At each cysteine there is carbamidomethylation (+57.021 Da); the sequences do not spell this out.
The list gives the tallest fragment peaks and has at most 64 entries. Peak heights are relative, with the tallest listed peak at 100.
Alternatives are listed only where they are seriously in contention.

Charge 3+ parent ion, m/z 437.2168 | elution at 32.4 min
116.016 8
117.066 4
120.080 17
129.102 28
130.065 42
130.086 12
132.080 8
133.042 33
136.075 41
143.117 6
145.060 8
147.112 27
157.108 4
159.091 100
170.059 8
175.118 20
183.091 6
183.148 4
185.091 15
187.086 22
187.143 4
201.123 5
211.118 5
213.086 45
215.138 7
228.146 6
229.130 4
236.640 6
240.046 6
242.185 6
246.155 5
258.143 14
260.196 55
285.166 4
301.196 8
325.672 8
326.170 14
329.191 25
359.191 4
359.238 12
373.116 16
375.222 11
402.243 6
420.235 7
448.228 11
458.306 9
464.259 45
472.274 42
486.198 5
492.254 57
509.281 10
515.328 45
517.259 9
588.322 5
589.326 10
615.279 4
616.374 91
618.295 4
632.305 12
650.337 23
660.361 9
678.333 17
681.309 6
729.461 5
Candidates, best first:
1. RATYWCPDLK (prob. 99%)
PTMs: only the fixed ones | Elemental formula: C59H88N16O16S | Monoisotopic mass: 1308.6285 Da | Explained intensity: 54% | Bond coverage: 8 of 9
Matched peaks: {"y1-H2O": 129.102, "y1-NH3": 130.086, "Imm-C(cam)": 133.042, "Imm-Y": 136.075, "y1": 147.112, "Imm-W": 159.091, "b2-NH3": 211.118, "b2": 228.146, "y4^2": 236.640, "y2-H2O": 242.185, "y2": 260.196, "a3": 301.196, "internal PDL": 326.170, "b3": 329.191, "internal CPD": 373.116, "y3": 375.222, "a4": 464.259, "y4": 472.274, "internal CPDL": 486.198, "b4": 492.254, "y5-NH3": 615.279, "y5": 632.305, "a5": 650.337, "b5": 678.333}

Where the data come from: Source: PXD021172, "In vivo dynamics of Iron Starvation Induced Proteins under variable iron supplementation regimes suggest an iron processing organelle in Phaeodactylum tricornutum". The sample is from Phaeodactylum tricornutum. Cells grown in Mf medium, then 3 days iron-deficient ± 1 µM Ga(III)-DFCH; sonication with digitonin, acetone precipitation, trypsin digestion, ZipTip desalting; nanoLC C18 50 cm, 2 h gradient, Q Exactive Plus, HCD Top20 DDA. Experimental condition: material: cells. Digest: trypsin. Analysis was carried out on Q Exactive Plus.